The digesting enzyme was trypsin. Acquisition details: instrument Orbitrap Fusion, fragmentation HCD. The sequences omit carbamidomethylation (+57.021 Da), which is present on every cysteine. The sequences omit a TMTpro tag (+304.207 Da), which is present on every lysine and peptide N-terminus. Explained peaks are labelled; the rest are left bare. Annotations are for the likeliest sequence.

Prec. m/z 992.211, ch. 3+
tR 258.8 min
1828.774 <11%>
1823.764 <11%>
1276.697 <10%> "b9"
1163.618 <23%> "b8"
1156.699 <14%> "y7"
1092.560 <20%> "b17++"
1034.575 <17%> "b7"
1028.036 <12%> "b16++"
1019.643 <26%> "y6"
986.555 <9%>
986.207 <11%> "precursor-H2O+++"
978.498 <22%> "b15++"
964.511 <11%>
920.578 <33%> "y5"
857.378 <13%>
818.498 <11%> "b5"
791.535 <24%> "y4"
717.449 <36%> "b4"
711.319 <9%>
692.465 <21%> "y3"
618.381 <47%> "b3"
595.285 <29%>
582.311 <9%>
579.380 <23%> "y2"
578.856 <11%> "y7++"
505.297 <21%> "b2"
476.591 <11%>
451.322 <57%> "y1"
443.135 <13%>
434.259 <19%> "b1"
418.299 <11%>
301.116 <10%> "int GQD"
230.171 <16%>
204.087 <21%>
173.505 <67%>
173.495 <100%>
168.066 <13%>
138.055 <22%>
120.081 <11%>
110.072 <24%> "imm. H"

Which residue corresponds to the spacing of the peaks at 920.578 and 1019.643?
The peaks are 99.065 apart, matching valine (V) with residue mass 99.068.

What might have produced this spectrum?
EAIVTSEELGQDLEHVEVLQK (confidence 0.99)

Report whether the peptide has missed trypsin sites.
The peptide contains none.

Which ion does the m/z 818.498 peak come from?
The ion at m/z 818.498 is b5, corresponding to the first 5 residues (EAIVT), charge 1+.

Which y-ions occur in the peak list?
y1, y2, y3, y4, y5, y6 and y7.